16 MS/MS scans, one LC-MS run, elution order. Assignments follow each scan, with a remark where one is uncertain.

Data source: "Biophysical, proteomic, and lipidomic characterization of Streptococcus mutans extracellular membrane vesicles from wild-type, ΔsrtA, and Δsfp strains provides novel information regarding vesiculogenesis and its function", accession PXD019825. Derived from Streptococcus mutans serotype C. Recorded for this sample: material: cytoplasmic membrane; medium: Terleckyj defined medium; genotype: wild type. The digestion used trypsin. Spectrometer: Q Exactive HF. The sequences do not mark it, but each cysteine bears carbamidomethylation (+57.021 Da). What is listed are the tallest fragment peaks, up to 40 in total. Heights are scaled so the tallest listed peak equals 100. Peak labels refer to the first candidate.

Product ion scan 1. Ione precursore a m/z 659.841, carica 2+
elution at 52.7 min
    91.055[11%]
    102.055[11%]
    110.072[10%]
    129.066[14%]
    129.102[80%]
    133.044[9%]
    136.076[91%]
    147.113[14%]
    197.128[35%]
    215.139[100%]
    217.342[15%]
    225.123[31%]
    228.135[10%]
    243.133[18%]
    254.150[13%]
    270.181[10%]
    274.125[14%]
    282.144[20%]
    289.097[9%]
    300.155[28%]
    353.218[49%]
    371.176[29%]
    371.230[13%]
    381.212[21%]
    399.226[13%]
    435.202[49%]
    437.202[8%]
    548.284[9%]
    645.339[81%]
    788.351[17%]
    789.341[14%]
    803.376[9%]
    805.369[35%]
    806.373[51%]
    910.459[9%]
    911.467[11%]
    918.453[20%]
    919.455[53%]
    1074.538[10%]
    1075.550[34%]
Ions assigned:
147.113  y_1
435.202  y_3
548.284  y_4
645.339  y_5
805.369  y_6
918.453  y_7
1074.538  y_9
243.133  b_2
300.155  b_3
399.226  b_4
129.102  y_1-H2O
225.123  b_2-H2O
282.144  b_3-H2O
381.212  b_4-H2O
102.055  a_1
215.139  a_2
371.230  a_4
270.181  internal-IGV
289.097  internal-CQ
371.176  internal-ICP
133.044  imm(C(cam))
806.373  y_6 isotope
919.455  y_7 isotope
1075.550  y_9 isotope
Ranking:
* EIGVICPICQK with an M+2 precursor	99%

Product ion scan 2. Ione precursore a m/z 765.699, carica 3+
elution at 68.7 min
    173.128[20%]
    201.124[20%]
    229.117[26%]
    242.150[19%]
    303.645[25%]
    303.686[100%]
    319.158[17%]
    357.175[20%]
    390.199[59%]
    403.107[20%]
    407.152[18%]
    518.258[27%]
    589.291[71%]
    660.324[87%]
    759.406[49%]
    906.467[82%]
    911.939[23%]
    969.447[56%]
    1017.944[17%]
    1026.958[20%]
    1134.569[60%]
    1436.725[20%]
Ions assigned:
319.158  y_3
390.199  y_4
518.258  y_5
589.291  y_6
660.324  y_7
759.406  y_8
906.467  y_9
1134.569  y_11
1436.725  y_14
911.939  y_18 2+
969.447  y_19 2+
1026.958  y_20 2+
242.150  b_3
357.175  b_4
1017.944  y_20-H2O 2+
201.124  internal-ID-CO
229.117  internal-ID
403.107  internal-DN(+0.98)GD
Ranking:
* AGIDN(+0.98)GDDVSSKDIFVAAQAGDK with an M+1 precursor	90%

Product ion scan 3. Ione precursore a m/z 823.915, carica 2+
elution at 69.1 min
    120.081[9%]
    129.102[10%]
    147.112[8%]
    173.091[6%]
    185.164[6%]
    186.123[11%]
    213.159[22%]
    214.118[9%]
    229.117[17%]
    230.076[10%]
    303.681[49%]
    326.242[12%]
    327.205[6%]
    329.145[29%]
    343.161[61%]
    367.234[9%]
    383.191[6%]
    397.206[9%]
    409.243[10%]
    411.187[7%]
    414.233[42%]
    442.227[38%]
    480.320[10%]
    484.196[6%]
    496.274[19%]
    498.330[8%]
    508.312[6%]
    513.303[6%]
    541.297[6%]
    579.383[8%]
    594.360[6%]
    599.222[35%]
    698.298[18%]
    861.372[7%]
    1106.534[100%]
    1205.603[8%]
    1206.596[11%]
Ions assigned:
147.112  y_1
409.243  y_3
508.312  y_4
1106.534  y_10
1205.603  y_11
229.117  b_2
343.161  b_3
442.227  b_4
541.297  b_5
129.102  y_1-H2O
414.233  a_4
513.303  a_5
329.145  internal-N(+0.98)NV
1206.596  y_11 isotope
Ranking:
* LN(+0.98)NVVPEDAADVYVK	95%

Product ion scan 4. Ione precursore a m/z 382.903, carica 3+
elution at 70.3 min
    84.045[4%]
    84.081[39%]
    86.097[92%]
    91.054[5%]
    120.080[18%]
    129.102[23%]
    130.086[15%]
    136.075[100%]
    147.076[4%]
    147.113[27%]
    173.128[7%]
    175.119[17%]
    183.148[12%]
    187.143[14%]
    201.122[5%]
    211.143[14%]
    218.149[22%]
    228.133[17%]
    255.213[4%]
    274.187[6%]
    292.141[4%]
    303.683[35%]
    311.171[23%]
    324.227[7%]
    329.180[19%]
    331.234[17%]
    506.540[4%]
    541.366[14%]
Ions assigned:
147.113  y_1
218.149  y_2
331.234  y_3
541.366  y_5
228.133  b_2
329.180  b_3
129.102  y_1-H2O
130.086  y_1-NH3
201.122  y_2-NH3
311.171  b_3-H2O
183.148  internal-PL-CO
211.143  internal-PL
324.227  internal-PLL
84.081  imm(K-NH3)
86.097  imm(L/I)
136.075  imm(Y)
Ranking:
* LNTIYPLLAK with an M+1 precursor	99%

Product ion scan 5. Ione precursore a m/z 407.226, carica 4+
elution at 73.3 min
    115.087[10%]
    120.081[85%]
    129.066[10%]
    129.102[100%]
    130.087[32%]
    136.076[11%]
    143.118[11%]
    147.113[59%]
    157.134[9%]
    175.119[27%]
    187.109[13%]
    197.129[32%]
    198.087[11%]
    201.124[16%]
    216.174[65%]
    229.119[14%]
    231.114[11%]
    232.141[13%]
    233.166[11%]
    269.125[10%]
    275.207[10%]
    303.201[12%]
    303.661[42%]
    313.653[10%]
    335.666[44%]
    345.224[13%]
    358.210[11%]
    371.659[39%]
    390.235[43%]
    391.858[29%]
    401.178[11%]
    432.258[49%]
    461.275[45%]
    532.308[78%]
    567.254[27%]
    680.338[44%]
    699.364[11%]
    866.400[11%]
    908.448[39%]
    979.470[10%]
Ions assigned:
147.113  y_1
303.201  y_3
390.235  y_4
461.275  y_5
532.308  y_6
187.109  b_2
567.254  b_5
680.338  b_6
908.448  b_8
979.470  b_9
129.102  y_1-H2O
130.087  y_1-NH3
Ranking:
* VSHQDILDAIAASGVK with an M+2 precursor	99%

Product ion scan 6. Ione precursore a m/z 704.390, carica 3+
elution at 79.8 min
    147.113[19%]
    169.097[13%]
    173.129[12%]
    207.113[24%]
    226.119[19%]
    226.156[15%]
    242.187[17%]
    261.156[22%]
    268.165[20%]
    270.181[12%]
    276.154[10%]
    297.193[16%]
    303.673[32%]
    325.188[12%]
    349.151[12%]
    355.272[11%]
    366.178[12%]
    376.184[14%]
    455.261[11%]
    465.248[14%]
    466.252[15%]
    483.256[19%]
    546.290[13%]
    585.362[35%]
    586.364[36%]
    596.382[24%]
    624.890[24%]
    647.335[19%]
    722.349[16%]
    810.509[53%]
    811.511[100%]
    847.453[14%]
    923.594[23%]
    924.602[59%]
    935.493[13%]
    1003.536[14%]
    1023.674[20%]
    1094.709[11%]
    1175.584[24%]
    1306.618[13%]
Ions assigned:
147.113  y_1
261.156  y_3
376.184  y_4
546.290  y_6
647.335  y_7
847.453  y_9
1003.536  y_11
1175.584  y_13
1306.618  y_14
722.349  y_15 2+
935.493  y_19 2+
242.187  b_2
355.272  b_3
465.248  y_10-NH3 2+
Ranking:
* LKLITVHMGN(+0.98)GVSLTAVDGGK	95%

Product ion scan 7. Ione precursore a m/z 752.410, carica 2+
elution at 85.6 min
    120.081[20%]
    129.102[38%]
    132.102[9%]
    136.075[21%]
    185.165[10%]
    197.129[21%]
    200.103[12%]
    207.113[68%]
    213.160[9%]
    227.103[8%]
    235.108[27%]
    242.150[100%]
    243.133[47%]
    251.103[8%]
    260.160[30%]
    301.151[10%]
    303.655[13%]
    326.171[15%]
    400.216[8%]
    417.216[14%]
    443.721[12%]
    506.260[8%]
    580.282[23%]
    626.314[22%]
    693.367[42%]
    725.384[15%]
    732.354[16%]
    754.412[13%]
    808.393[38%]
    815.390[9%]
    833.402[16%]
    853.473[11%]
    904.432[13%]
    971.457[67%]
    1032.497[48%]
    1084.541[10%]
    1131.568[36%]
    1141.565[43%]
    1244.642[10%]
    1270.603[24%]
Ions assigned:
132.102  y_1
260.160  y_2
732.354  b_6
833.402  b_7
904.432  b_8
1032.497  b_9
1131.568  b_10
1244.642  b_11
242.150  y_2-H2O
243.133  y_2-NH3
815.390  b_7-H2O
443.721  b_8-H2O 2+
251.103  a_2
301.151  internal-TAQ
326.171  internal-PEV
400.216  internal-VTAQ
626.314  internal-PEVTAQ
136.075  imm(Y)
Ranking:
* DYKPEVTAQVIQL	99%

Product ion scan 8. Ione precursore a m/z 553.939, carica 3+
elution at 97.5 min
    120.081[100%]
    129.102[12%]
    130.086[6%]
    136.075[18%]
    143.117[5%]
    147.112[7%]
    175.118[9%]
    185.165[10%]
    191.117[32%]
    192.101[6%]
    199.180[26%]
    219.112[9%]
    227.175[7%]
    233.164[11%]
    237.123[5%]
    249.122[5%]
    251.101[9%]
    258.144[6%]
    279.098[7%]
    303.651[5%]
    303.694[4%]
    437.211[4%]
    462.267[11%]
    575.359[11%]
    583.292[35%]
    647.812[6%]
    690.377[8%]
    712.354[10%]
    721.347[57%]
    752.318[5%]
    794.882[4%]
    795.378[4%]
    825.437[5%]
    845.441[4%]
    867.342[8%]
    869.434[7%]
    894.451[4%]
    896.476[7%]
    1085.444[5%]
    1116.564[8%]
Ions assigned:
175.118  y_1
462.267  y_4
712.354  y_6
583.292  y_10 2+
647.812  y_11 2+
721.347  y_12 2+
794.882  y_13 2+
219.112  b_2
1085.444  b_9
191.117  a_2
251.101  internal-D(+21.98)L
120.081  imm(F)
795.378  y_13 2+ isotope
Ranking:
* AFFEPQLDDLSISR, carrying a sodium ion in place of a proton (+21.982 Da) at an undetermined site	90%

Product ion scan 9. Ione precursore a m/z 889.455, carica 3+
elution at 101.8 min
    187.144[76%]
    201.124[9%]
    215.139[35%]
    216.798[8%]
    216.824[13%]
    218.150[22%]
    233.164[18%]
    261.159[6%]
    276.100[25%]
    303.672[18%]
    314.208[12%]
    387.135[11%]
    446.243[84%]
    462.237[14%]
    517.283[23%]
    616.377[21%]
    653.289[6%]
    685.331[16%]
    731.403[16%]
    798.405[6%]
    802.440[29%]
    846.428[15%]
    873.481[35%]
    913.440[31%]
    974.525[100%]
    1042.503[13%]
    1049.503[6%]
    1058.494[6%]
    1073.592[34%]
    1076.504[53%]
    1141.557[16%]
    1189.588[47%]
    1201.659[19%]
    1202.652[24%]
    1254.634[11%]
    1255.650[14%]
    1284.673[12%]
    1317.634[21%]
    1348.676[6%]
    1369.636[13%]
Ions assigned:
616.377  y_5
731.403  y_6
802.440  y_7
873.481  y_8
974.525  y_9
1073.592  y_10
1201.659  y_11
1348.676  y_12
261.159  b_2
685.331  b_6
913.440  b_8
1076.504  b_9
1189.588  b_10
1317.634  b_11
1058.494  b_9-H2O
233.164  a_2
201.124  internal-VT
276.100  internal-QM(+15.99)
1202.652  y_11 isotope
Ranking:
* FLASHELDYIQM(+15.99)QVTAADEALRK with an M+1 precursor	90%

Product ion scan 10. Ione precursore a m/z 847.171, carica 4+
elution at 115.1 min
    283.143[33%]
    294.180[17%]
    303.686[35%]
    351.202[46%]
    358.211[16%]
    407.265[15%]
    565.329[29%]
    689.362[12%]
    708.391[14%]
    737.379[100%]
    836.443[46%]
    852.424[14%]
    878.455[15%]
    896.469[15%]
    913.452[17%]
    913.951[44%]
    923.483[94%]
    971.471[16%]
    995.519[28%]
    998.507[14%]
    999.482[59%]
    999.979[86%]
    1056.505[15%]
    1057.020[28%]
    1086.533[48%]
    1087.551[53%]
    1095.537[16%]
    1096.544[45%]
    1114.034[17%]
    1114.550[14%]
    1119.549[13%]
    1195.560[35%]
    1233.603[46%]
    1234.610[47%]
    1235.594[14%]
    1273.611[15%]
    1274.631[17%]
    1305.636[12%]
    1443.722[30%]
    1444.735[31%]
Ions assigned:
294.180  y_2
407.265  y_3
998.507  y_8
913.951  y_15 2+
971.471  y_16 2+
999.979  y_17 2+
1056.505  y_18 2+
1114.034  y_19 2+
1195.560  y_20 2+
708.391  b_6
896.469  b_8
1273.611  b_11
1443.722  b_13
878.455  b_8-H2O
1444.735  b_13 isotope
Ranking:
* YKTTTLSTVYDLGDSDNN(+0.98)RLQYALEDLFK with an M+1 precursor	40%
* YKTTTLSTVYDLGDSDN(+0.98)NRLQYALEDLFK with an M+1 precursor	35%
* YKTTTLSTVYDLGDSDNNRLQ(+0.98)YALEDLFK with an M+1 precursor	15%

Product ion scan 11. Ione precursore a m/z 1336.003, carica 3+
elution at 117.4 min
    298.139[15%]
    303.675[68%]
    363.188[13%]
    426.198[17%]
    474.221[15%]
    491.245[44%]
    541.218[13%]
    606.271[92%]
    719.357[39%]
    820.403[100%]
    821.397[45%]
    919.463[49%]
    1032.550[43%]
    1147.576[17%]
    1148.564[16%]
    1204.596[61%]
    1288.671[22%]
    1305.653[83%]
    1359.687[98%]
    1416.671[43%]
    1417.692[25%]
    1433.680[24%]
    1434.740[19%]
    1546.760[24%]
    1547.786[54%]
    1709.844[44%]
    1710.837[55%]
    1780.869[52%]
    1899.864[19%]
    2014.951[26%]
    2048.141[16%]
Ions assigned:
363.188  y_3
491.245  y_4
606.271  y_5
719.357  y_6
820.403  y_7
919.463  y_8
1032.550  y_9
1147.576  y_10
1204.596  y_11
1305.653  y_12
1709.844  y_15
1780.869  y_16
1288.671  b_13
1359.687  b_14
474.221  y_4-NH3
1416.671  y_13-NH3
298.139  internal-APE
426.198  internal-PEAQ
1710.837  y_15 isotope
Ranking:
* FSGGTYGLVVGHIAPEAQDGGPIAYLQTGDIVTIDQDTK with an M+2 precursor	65%
* FSGGTYGLVVGHIAPEAQ(+0.98)DGGPIAYLQTGDIVTIDQDTK with an M+1 precursor	20%
The extra dalton could be deamidation or an isotope peak.

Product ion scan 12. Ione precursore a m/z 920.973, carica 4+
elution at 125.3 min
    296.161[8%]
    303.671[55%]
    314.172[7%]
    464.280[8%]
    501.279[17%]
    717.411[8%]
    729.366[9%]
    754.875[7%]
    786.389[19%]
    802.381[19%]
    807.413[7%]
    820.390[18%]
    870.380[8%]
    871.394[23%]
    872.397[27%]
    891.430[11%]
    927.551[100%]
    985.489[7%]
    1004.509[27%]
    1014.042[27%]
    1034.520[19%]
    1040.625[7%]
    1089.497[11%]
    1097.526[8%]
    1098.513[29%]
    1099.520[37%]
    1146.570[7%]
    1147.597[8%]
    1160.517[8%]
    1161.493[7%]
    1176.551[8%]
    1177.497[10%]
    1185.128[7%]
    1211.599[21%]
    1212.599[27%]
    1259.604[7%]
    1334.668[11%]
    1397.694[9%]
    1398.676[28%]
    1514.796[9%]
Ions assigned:
717.411  y_6
927.551  y_8
464.280  y_8 2+
1040.625  y_9
820.390  b_7
891.430  b_8
1004.509  b_9
1176.551  b_11
802.381  b_7-H2O
Ranking:
* ATSFHYIAIGDSLTQGVGDTTDQGGFIPLLSQELK with an M+1 precursor	55%

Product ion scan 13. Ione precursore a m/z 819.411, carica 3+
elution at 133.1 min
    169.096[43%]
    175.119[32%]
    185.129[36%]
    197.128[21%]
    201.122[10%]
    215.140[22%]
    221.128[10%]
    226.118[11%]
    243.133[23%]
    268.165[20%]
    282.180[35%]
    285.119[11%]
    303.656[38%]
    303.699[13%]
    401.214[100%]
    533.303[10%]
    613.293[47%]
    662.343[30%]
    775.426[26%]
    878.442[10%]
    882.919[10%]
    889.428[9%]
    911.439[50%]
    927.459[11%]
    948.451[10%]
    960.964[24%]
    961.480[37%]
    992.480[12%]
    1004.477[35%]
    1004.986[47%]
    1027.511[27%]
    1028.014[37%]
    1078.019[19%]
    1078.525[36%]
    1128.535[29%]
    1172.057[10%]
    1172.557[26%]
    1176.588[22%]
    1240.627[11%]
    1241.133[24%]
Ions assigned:
882.919  y_15 2+
911.439  y_16 2+
960.964  y_17 2+
1004.477  y_18 2+
1078.019  y_19 2+
1128.535  y_20 2+
1172.057  y_21 2+
201.122  b_2
948.451  b_17 2+
1004.986  y_18 2+ isotope
1078.525  y_19 2+ isotope
1172.557  y_21 2+ isotope
Ranking:
* ISTFSVGPDRDQTNILESVWGL with a sodium ion in place of a proton (+21.982 Da); the site is not settled	40%

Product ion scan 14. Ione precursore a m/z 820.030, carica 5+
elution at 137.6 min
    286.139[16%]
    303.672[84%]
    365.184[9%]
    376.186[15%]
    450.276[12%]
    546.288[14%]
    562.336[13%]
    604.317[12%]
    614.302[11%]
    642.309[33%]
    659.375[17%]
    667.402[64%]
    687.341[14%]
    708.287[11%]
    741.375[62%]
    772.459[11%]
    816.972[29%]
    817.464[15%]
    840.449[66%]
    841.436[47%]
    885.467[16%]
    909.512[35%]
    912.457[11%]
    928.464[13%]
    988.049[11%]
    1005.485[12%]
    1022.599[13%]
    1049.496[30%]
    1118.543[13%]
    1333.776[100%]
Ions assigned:
376.186  y_3
546.288  y_5
659.375  y_6
772.459  y_7
909.512  y_8
1022.599  y_9
1333.776  y_12
667.402  y_12 2+
816.972  y_15 2+
988.049  y_19 2+
604.317  b_5
741.375  b_6
840.449  b_7
286.139  internal-GEV
562.336  internal-PTLLH
642.309  internal-PYMIH
Ranking:
* VPYMIHVPGTDKGFISNTYGGEVDALPTLLHLLGIDNK with an M+1 precursor	65%
* VPYMIHVPGTDKGFISN(+0.98)TYGGEVDALPTLLHLLGIDNK	25%
The extra dalton could be deamidation or an isotope peak.

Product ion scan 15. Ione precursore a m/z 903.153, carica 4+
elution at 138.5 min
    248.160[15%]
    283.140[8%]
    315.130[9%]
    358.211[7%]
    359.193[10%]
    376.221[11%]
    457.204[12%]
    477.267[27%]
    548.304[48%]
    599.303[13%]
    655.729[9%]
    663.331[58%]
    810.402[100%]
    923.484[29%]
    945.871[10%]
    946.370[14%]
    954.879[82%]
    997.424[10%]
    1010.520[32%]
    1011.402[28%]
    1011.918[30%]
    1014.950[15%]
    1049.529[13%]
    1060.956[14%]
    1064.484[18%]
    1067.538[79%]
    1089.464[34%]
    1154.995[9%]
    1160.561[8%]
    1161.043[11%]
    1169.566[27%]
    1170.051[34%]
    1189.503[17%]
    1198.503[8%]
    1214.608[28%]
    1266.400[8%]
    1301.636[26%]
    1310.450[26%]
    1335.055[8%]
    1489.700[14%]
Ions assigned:
248.160  y_2
376.221  y_3
477.267  y_4
548.304  y_5
663.331  y_6
810.402  y_7
923.484  y_8
1010.520  y_9
1067.538  y_10
1214.608  y_11
1301.636  y_12
1489.700  y_14
1014.950  y_19 2+
1064.484  y_20 2+
457.204  b_5
358.211  y_3-H2O
359.193  y_3-NH3
1049.529  y_10-H2O
1161.043  y_22-NH3 2+
1011.402  b_10-NH3
315.130  internal-ANE
Ranking:
* AAANESYGYTEDPIVSSDIVGMSFGSLFDATQTK and a calcium ion in place of two protons (+37.947 Da), position not fixed by the fragments	40%

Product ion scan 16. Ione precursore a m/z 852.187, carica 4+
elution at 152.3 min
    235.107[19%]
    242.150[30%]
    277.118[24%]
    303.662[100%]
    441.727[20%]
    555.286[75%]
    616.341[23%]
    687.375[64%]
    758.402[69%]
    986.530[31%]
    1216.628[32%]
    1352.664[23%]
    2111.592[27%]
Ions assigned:
616.341  y_5
687.375  y_6
758.402  y_7
986.530  y_9
1216.628  y_11
242.150  b_2
555.286  b_5
277.118  internal-FE
Ranking:
* IQAQNPFTISDETLFEILQTEDLAANNLQK with an M+1 precursor	60%